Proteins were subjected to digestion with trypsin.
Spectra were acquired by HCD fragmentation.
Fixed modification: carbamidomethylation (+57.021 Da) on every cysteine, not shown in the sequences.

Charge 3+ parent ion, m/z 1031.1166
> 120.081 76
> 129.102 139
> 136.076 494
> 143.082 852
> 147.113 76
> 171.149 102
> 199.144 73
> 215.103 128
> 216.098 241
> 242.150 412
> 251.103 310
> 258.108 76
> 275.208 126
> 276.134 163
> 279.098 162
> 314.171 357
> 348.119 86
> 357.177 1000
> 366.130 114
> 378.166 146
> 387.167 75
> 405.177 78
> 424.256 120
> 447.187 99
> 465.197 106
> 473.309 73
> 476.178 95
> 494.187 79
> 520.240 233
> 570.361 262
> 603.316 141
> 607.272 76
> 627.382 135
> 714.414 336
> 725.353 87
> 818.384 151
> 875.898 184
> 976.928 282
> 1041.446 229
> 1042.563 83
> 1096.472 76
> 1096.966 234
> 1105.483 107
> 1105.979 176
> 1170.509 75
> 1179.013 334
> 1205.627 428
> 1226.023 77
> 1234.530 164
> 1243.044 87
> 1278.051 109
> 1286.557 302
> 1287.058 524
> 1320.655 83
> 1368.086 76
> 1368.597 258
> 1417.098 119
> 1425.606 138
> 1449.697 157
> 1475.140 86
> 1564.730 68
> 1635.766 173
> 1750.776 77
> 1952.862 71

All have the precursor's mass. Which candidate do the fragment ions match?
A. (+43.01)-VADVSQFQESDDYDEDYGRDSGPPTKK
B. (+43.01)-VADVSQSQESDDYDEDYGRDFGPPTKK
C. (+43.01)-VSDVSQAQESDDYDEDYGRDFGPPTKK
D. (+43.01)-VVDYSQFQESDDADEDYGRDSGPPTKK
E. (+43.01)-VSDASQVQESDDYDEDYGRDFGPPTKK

(D)

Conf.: 99%
Peak labels:
  357.177 b3
  143.082 b1
  1287.058 y23 2+ 13C
  136.076 Imm-Y
  1205.627 y11
  242.150 b2
  714.414 y7
  1179.013 y21 2+
  251.103 int(YS)
  1286.557 y23 2+
  976.928 y18 2+
  570.361 y5
  216.098 int(SQ)
  1096.966 y20-NH3 2+
  520.240 b4
  1041.446 y19 2+
  875.898 y16 2+
  1105.979 y20 2+ 13C
  1635.766 y15
  1234.530 y22-NH3 2+
  276.134 int(QF)
  279.098 int(DY)
  1449.697 y13
  818.384 y15 2+
  378.166 int(VDY)
  603.316 y11 2+
  129.102 y1-H2O
  1425.606 y25 2+
  627.382 y6
  215.103 int(VD)
  275.208 y2
  424.256 int(PPTK)
  1417.098 y25-NH3 2+
  366.130 int(DYS)
  1278.051 y23-NH3 2+
  1105.483 y20 2+
  465.197 int(VDYS)
  725.353 y13 2+
  1243.044 y22 2+
  1475.140 y26 2+
  348.119 int(DYS-H2O)
  1042.563 y10
  1320.655 y12
  494.187 int(DYSQ)
  405.177 int(FQE)
  1750.776 y16
  147.113 y1
  1096.472 y20-H2O 2+
  258.108 int(QE)
  607.272 b5
  120.081 Imm-F
  1368.086 y24 2+
  1170.509 y21-NH3 2+
  387.167 int(FQE-H2O)
  473.309 y4
  1952.862 y18
  1564.730 y14